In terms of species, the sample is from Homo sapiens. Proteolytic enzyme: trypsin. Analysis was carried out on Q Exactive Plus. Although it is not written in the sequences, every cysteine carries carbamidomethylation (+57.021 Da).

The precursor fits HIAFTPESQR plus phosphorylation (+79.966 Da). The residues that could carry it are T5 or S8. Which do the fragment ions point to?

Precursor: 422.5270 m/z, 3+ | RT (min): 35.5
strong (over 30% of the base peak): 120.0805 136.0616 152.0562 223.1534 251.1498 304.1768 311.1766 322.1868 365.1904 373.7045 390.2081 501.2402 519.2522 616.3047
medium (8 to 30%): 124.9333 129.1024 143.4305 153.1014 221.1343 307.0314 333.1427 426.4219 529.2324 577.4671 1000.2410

The signal assigned to y3 at 390.2081, y4 at 519.2522 and y5 at 616.3047 is compatible with T5 and not with S8. The modification lies on T5, hence HIAFT[+79.9663]PESQR.

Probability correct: 0.99
Matched peaks:
- y3, 390.21
- y4, 519.25
- y5, 616.30
- b2, 251.15
- b3, 322.19
- y4-18, 501.24
- b3-18, 304.18
- a2, 223.15
- imm F, 120.08